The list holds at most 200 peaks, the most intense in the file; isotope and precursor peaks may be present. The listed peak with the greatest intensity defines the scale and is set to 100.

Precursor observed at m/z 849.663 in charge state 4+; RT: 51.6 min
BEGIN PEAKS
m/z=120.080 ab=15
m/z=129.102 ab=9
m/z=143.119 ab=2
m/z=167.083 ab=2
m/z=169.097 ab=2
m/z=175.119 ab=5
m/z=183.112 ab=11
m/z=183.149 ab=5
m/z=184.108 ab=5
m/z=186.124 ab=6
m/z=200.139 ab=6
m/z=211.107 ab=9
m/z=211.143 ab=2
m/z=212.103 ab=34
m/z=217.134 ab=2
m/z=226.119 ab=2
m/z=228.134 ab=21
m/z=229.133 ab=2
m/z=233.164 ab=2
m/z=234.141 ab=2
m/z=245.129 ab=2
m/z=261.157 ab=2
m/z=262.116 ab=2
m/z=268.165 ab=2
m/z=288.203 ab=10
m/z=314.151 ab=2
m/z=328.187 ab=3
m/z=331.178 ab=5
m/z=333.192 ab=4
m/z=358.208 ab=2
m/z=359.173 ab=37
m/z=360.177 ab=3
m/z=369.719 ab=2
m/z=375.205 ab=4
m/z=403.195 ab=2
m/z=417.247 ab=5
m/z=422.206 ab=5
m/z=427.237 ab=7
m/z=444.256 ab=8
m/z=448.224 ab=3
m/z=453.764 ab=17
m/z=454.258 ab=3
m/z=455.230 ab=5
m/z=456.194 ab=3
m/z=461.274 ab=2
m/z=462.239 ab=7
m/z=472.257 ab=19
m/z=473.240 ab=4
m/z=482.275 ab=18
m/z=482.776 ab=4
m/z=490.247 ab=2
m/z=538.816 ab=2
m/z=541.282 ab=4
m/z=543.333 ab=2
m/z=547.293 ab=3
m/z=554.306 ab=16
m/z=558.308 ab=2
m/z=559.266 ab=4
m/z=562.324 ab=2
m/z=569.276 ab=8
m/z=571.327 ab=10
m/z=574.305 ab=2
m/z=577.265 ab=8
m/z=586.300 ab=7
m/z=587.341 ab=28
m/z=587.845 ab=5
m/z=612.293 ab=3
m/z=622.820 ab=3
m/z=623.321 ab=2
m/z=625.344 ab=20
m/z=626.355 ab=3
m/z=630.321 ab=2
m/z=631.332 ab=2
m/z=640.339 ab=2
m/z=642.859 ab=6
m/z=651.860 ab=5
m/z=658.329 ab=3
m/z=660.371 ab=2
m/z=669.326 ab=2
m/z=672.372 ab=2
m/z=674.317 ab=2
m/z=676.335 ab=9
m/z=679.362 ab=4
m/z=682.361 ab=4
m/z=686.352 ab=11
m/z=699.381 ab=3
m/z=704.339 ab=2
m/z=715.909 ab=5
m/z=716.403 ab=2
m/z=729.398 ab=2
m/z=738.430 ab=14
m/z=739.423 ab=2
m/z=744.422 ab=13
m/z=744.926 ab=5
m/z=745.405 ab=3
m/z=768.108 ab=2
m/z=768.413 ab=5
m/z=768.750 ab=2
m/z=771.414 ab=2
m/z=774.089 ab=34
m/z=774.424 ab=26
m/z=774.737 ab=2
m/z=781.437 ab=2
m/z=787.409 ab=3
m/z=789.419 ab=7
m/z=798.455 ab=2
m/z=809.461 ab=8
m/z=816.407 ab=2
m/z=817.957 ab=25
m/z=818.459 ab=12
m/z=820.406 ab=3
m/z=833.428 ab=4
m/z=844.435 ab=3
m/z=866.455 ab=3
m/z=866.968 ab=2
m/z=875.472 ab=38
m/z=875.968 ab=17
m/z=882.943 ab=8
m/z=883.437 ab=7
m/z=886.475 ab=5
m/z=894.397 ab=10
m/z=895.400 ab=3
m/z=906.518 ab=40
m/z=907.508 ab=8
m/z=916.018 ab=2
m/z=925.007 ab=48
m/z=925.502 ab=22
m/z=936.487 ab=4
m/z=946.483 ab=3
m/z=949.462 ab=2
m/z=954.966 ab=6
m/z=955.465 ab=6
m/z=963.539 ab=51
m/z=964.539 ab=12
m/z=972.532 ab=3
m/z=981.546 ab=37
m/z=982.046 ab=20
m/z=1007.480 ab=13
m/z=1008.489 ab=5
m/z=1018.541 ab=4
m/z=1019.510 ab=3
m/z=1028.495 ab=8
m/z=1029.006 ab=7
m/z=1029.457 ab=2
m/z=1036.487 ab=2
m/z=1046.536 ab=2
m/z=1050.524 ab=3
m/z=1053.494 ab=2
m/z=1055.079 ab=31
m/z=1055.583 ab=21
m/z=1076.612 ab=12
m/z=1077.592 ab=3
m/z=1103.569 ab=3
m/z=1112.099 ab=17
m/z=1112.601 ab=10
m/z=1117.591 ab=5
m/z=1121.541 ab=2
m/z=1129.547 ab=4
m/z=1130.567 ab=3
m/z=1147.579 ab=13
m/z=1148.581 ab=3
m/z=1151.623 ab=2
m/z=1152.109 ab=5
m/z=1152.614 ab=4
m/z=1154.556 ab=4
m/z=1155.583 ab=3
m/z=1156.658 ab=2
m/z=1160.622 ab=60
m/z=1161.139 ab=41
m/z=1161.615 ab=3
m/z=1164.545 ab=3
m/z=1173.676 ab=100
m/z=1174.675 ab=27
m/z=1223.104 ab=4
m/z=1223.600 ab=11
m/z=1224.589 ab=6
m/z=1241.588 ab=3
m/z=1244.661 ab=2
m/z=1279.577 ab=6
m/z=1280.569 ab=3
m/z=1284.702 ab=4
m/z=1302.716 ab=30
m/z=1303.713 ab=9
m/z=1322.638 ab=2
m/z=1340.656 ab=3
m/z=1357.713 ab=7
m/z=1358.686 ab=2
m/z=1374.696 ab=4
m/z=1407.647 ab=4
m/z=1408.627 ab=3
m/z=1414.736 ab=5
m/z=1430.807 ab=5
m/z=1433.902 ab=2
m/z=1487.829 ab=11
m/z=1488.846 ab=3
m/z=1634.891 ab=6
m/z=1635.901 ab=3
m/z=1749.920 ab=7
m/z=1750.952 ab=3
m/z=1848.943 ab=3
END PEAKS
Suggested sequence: AVIGDHGDEIFSVFGSPFLKDGASEEETNLSK (90%)
Formula: C150H227N37O53 | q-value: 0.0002 | Precursor neutral mass: 3394.623 Da
Fragment assignments: 120.080 (Imm-F), 129.102 (y1-18), 143.119 (a2), 444.256 (y4-17), 461.274 (y4), 562.324 (y5), 612.293 (b12-18^2+), 704.339 (y13^2+), 787.409 (b23^3+), 816.407 (b16^2+), 820.406 (y7), 882.943 (y16^2+), 894.397 (b9), 895.400 (b9 M+1), 949.462 (y8), 954.966 (y18^2+), 955.465 (y18^2+ M+1), 1007.480 (b10), 1008.489 (b10 M+1), 1019.510 (y19-18^2+), 1028.495 (y19^2+), 1029.006 (y19^2+ M+1), 1036.487 (y9), 1050.524 (b20-17^2+), 1121.541 (y21^2+), 1154.556 (b11), 1164.545 (y11), 1241.588 (b12), 1279.577 (y12), 1322.638 (b13-18), 1340.656 (b13), 1407.647 (y13)

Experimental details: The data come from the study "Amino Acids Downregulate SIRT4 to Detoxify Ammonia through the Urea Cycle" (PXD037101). The sample was obtained from Mus musculus. The sample: material: liver; extract: carbamyl-lysine peptide immunoenrichment. The digestion used trypsin. Instrument: Orbitrap Fusion Lumos, HCD.